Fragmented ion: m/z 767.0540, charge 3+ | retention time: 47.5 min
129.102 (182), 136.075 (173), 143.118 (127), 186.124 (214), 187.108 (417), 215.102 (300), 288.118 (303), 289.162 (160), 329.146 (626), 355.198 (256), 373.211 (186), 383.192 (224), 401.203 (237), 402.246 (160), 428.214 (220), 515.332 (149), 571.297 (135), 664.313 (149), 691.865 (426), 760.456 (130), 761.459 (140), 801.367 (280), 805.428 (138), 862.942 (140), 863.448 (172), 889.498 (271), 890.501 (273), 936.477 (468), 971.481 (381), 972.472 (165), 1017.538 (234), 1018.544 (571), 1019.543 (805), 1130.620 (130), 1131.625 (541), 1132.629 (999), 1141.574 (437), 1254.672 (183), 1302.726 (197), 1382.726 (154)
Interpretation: DVNVFDNLGALGLGIHEMGTAR
Confidence: confident, 99%
Modifications: none; Elemental formula: C99H159N29O32S; Precursor mass error: -1.1 ppm; Intensity explained: 40%; Bonds covered: 11 of 21; Taxon: Cellulophaga lytica; Order not shown by the fragments: D1-V2, N7-L8, G9-A10, G12-L13, G14-I15, E17-R22
Labelled peaks: 664.313 = y_6 | 801.367 = y_7 | 971.481 = y_9 | 1141.574 = y_11 | 571.297 = y_11^2 | 1254.672 = y_12 | 1382.726 = y_14 | 691.865 = y_14^2 | 805.428 = y_16^2 | 862.942 = y_17^2 | 936.477 = y_18^2 | 215.102 = b_2 | 329.146 = b_3 | 428.214 = b_4 | 187.108 = a_2 | 863.448 = y_17^2 iso1
Another precursor seems to contribute: ETGIIEEMLLLNR (2+), giving 288.118 = b_3 | 289.162 = y_2 | 401.203 = b_4 | 402.246 = y_3 | 515.332 = y_4 | 1017.538 = y_8 | 1130.620 = y_9

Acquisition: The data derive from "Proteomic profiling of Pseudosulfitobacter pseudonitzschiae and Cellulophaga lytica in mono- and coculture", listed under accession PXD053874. The study's record names Cellulophaga lytica and Pseudosulfitobacter pseudonitzschiae. Cells harvested from RMAR agar plates, lysed in SDS/DTT buffer by sonication, digested using protein aggregation capture on microparticles; nano-LC (nLC1000) Orbitrap Exploris 480 data-dependent MS/MS, label-free quantification with MaxQuant. Experimental condition: material: cells from agar colonies; medium: RMAR agar (1.2% agar). Digestion was done with trypsin. Acquisition details: instrument Orbitrap Exploris 480, fragmentation HCD.